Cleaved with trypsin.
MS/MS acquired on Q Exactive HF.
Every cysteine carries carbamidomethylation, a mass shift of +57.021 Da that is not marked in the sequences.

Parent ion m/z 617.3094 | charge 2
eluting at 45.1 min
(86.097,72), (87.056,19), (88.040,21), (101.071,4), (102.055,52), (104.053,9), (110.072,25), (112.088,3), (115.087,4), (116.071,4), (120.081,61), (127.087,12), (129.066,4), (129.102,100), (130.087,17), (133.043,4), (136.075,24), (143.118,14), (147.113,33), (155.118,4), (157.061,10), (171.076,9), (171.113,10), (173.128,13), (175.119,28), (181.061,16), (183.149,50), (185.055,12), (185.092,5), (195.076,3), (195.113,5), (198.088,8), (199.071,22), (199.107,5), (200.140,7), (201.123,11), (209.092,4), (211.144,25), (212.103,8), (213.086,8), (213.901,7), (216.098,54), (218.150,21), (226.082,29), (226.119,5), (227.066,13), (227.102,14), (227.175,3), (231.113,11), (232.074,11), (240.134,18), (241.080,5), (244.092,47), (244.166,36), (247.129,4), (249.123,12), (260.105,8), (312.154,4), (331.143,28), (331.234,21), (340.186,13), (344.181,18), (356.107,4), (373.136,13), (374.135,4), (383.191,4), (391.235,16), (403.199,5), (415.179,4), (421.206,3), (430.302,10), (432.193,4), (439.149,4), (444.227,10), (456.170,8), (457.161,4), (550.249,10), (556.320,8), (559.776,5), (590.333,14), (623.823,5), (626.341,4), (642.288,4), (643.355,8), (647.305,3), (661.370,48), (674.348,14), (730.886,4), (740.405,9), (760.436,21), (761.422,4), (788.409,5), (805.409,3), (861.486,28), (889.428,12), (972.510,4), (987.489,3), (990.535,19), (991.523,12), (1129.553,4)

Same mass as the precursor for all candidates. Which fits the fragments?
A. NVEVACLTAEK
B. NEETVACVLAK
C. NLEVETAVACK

Pick B, NEETVACVLAK. Matched fragment ions of the b and y series: 1 for A, 11 for B and 1 for C.

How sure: firm
Peak assignments:
imm L/I	86.097
a1+	87.056
imm E	102.055
y1-H2O+	129.102
y1-NH3+	130.087
imm C(cam)	133.043
y1+	147.113
y2-H2O+	200.140
y2-NH3+	201.123
a2+	216.098
y2+	218.150
b2-H2O+	226.082
b2-NH3+	227.066
b2+	244.092
int. VAC	331.143
y3+	331.234
b3-NH3+	356.107
b3+	373.136
y4+	430.302
int. TVAC	432.193
int. ACVL	444.227
b4-H2O+	456.170
b4-NH3+	457.161
y5+	590.333
y6+	661.370
y7+	760.436
y8+	861.486
y9-H2O+	972.510
y9+	990.535